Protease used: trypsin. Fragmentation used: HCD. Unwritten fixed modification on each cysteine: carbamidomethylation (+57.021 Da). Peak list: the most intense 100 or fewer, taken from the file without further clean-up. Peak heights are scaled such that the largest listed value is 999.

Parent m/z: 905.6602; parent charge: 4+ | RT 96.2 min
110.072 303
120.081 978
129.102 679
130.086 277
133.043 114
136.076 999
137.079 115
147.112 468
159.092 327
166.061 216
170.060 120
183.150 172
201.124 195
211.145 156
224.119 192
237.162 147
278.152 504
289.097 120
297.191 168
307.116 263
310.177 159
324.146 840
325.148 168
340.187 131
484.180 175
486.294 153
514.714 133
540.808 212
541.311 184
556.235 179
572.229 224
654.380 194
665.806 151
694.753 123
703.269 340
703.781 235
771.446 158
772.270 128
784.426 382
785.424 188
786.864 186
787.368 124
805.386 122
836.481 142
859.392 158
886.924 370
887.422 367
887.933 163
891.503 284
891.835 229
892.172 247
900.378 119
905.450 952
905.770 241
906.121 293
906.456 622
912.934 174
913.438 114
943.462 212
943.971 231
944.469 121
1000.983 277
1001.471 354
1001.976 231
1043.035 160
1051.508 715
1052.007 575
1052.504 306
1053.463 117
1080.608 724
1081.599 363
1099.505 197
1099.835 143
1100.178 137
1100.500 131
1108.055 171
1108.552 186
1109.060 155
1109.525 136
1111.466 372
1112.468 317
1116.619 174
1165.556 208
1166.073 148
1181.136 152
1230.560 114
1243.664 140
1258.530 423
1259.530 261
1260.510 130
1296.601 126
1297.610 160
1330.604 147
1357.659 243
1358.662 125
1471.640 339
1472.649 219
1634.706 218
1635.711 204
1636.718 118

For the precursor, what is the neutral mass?
It comes to 3618.612 Da, via (m/z − 1.00728) × 4.

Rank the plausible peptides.
WHCQCKQDFN[+0.9840]ITDISLLEHRLECGANDMK
Confidence in the match: 98%
Other candidates: none

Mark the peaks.
imm(F) (120.081), b2 (324.146), y18++ (1051.508), y1-H2O (129.102), y18++ isotope (1052.007), y2 (278.152), y1 (147.112), y15++ (886.924), y15++ isotope (887.422), b10++ (703.269), imm(W) (159.092), y18++ 2nd isotope (1052.504), imm(H) (110.072), y1-NH3 (130.086), y17++ (1000.983), y16++ isotope (943.971), b8++ (572.229), y16++ (943.462), y20++ (1165.556), y27+++ (1099.505), int(IS) (201.124), y13++ (786.864), y19++ isotope (1108.552), b3 (484.180), y19++ (1108.055), b2 isotope (325.148), y19++ 2nd isotope (1109.060), y11++ (665.806), y11 (1330.604), y27+++ isotope (1099.835), y27+++ 2nd isotope (1100.178), b7++ (514.714), b5 (772.270), y22++ (1296.601), y13++ isotope (787.368), b10-NH3++ (694.753), y16++ 2nd isotope (944.469), int(CQ) (289.097), b6 (900.378), y21-NH3++ (1230.560), imm(C(cam)) (133.043)

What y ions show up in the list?
y1, y2, y11, y13, y15, y16, y17, y18, y19, y20, y22 and y27.

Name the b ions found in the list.
b2, b3, b5, b6, b7, b8 and b10.

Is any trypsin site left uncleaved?
2 missed, following K6 and R20.